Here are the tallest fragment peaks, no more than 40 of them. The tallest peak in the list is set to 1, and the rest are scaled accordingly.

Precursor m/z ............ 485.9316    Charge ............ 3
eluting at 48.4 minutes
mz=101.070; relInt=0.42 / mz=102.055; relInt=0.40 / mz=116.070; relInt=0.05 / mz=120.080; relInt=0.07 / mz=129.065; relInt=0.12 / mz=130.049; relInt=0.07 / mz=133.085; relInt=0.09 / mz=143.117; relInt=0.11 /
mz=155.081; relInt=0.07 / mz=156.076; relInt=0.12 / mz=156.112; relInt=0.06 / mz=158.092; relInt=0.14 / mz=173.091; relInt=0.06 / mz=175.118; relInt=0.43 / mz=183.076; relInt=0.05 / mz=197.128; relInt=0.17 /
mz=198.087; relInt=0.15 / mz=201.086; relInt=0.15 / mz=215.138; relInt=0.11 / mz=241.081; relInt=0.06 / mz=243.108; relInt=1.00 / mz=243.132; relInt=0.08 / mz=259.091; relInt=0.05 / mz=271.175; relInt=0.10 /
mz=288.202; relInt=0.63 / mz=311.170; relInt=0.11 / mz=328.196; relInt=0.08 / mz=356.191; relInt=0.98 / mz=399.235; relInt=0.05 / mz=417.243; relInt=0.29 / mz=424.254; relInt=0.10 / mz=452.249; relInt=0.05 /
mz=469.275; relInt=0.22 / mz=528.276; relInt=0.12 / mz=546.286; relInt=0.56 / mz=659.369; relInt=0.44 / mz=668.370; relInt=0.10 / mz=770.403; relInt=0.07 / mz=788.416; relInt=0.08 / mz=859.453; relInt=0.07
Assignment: [Carbamidomethyl]-ANLLQAEIEELR
Assignment confidence: fairly high
Modified residues: carbamidomethylation on the N-terminus | Calculated mass: 1454.7729 Da | Mass error: +0.0 ppm | Bond coverage: 11 of 11 | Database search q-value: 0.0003 | Residues whose order the peaks leave open: none
Assignments: {"243.108": "b2", "356.191": "b3", "288.202": "y2", "546.286": "y4", "659.369": "y5", "175.118": "y1", "101.070": "a1", "102.055": "imm(E)", "417.243": "y3", "469.275": "b4", "201.086": "int(AE)", "158.092": "y1-NH3", "528.276": "y4-H2O", "129.065": "b1", "215.138": "int(EI-CO)", "271.175": "y2-NH3", "668.370": "b6", "243.132": "int(EI)", "328.196": "a3", "788.416": "y6", "770.403": "y6-H2O", "859.453": "y7", "241.081": "int(EE-H2O)", "173.091": "int(AE-CO)", "183.076": "int(AE-H2O)", "452.249": "b4-NH3", "399.235": "y3-H2O", "259.091": "int(EE)"}

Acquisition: The peptides result from digestion with trypsin. Ions fragmented via HCD.